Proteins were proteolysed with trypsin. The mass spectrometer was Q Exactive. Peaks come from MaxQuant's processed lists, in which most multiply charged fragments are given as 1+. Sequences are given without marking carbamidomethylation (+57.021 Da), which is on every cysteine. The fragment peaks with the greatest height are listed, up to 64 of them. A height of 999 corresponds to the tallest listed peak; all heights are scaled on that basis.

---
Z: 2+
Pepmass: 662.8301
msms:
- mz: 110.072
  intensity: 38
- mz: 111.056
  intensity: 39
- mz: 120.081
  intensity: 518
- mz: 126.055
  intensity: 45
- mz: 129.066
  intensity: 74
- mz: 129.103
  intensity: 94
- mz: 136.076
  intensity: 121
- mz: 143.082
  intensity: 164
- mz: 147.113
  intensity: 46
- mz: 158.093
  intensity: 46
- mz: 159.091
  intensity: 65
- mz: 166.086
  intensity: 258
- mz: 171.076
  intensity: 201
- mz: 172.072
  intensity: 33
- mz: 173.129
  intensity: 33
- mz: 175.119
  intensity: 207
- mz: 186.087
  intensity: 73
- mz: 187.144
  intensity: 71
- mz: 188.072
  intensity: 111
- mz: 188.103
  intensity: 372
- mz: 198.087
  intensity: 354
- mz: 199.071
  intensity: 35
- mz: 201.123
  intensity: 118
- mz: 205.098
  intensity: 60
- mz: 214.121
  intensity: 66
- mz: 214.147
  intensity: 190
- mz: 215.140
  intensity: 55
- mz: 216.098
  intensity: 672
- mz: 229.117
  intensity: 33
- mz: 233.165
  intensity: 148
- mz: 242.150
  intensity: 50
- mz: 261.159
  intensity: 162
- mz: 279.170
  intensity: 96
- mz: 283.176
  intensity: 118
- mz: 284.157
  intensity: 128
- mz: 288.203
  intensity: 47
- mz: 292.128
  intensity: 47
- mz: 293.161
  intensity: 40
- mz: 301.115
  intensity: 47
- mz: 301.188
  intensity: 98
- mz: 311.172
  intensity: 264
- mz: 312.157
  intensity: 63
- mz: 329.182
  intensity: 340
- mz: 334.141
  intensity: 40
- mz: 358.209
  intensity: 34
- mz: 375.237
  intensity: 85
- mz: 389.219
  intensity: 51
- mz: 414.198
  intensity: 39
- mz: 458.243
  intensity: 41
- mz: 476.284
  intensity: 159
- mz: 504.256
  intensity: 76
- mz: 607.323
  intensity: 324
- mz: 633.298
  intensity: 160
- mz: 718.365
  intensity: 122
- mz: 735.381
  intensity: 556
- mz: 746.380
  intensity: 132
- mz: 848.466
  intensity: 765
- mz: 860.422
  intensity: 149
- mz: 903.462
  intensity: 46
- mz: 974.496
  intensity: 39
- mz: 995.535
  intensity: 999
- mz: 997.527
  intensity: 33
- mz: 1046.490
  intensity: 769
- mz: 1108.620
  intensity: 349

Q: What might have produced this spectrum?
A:
1) ARFEELNADLF, 99%

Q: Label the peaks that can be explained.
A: 120.081: imm F, 166.086: y1, 261.159: y2-H2O, 279.170: y2, 504.256: b4, 633.298: b5, 746.380: b6, 860.422: b7, 1046.490: b9

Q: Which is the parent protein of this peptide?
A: Heat shock cognate 71 kDa protein (Hspa8, P63017), residues 300 to 310 (shared; other genes: 2).